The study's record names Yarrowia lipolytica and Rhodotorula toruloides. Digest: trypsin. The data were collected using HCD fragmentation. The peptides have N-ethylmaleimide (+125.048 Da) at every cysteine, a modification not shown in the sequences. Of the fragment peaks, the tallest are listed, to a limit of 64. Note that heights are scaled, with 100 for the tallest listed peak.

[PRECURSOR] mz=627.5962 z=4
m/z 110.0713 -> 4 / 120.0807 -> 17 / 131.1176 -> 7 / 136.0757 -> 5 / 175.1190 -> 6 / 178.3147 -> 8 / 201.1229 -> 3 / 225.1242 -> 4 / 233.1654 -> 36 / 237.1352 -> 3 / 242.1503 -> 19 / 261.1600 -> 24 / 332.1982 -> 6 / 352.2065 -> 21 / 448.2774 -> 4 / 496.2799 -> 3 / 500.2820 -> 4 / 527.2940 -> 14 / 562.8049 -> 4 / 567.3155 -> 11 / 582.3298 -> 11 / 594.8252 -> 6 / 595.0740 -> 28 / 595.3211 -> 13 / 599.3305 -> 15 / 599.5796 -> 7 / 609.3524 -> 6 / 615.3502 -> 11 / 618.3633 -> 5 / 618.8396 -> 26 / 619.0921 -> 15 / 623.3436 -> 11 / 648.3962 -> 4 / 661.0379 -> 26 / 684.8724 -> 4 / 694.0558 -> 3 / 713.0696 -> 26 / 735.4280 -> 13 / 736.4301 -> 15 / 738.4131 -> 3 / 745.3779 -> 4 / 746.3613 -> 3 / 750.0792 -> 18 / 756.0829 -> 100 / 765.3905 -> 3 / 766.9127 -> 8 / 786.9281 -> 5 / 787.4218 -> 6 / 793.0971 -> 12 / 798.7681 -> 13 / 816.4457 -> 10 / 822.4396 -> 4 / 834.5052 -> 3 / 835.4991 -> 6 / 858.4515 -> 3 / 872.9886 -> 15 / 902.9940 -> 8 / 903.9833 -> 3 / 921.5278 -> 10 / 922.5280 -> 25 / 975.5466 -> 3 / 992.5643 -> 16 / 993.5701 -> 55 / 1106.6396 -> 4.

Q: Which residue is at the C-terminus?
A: R, that is, arginine.

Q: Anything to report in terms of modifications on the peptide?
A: No, none to report.

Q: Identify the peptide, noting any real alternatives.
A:
1. LQEGVHVIVGTPGRVFDMIQRR (secure, 99%)

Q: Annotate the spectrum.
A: 175.1190 [y1], 352.2065 [y5++], 766.9127 [y13++], 816.4457 [y14++], 872.9886 [y15++], 582.3298 [y15+++], 922.5280 [y16++], 615.3502 [y16+++], 661.0379 [y17+++], 694.0558 [y18+++], 713.0696 [y19+++], 756.0829 [y20+++], 798.7681 [y21+++], 599.3305 [y21++++], 242.1503 [b2], 567.3155 [b11++], 902.9940 [b17++], 225.1242 [b2-NH3], 623.3436 [p-NH3++++], 237.1352 [int(VH)], 110.0713 [imm. H], 120.0807 [imm. F], 599.5796 [y21++++ 13C]